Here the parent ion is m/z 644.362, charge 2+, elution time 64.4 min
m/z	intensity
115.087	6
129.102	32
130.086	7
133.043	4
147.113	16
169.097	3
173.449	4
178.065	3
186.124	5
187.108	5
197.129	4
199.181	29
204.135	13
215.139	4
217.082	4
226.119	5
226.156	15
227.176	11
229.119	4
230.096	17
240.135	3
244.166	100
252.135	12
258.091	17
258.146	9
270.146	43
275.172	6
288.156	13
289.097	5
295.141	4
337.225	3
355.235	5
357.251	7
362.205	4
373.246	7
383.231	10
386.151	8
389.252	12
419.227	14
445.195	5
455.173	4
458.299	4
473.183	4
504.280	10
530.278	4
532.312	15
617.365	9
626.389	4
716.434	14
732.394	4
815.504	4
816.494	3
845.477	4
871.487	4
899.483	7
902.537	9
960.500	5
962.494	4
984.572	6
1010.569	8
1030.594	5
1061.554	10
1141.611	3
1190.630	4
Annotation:
y1	147.113
y3	389.252
y4	504.280
y5	617.365
y6	732.394
y7	845.477
y8	960.500
y9	1061.554
b2	227.176
b8	899.483
b10	1141.611
y1-H2O	129.102
y1-NH3	130.086
a2	199.181
a8	871.487
int(TDLD)	445.195
Shortlist:
#1 IITDLDLN[Deamidated]NKK (moderate, 70%)
#2 LITDLDLN[Deamidated]NKK (very weak, 25%)
The I/L forms fit the peaks equally well.
Measured neutral mass: 1286.709 Da

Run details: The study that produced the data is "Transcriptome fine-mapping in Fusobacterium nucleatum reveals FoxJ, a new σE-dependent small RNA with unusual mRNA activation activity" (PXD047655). organism=Fusobacterium nucleatum subsp. nucleatum ATCC 23726. Proteins were digested with trypsin. The mass spectrometer used was Orbitrap Fusion, with HCD as the fragmentation method.